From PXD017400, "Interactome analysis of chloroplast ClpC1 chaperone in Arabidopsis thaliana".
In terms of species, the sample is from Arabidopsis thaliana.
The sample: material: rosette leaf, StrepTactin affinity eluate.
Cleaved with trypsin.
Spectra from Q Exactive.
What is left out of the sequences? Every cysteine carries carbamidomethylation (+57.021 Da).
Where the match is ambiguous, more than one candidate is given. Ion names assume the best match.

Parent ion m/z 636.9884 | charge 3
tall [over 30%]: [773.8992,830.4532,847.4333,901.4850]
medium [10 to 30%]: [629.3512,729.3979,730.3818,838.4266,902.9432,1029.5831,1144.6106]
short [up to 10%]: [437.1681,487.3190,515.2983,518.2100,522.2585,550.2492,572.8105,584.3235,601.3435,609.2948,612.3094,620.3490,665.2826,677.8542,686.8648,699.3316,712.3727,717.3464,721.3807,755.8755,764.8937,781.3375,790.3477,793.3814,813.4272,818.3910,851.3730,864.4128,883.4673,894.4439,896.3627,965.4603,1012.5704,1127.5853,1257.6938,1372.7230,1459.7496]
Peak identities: 437.1681 (FSSD internal); 515.2983 (y_9^2+); 572.8105 (y_10^2+); 584.3235 (y_5-17); 601.3435 (y_5); 620.3490 (y_11-18^2+); 629.3512 (y_11^2+); 677.8542 (y_12-18^2+); 686.8648 (y_12^2+); 712.3727 (y_6-17); 721.3807 (y_13-18^2+); 729.3979 (y_6); 730.3818 (y_13^2+); 764.8937 (y_14-18^2+); 773.8992 (y_14^2+); 813.4272 (y_7-17); 830.4532 (y_7); 838.4266 (y_15-18^2+); 847.4333 (y_15^2+); 901.4850 (y_8); 902.9432 (y_16-17^2+); 1029.5831 (y_9); 1127.5853 (y_10-17); 1144.6106 (y_10); 1257.6938 (y_11); 1372.7230 (y_12); 1459.7496 (y_13)
Candidates, best first:
* SQFSSDLDKATQNQLAR | 99%
Chemical formula: C79H129N25O30
Calculated mass: 1907.9337 Da
Precursor error: +5.1 ppm
Share of listed intensity explained: 91%
Cleavages seen: 11 of 16
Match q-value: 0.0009
Protein's organism: Arabidopsis thaliana
Observed mass: 1907.943 Da
Order not fixed by the main ion series: S1-Q2, N13-R17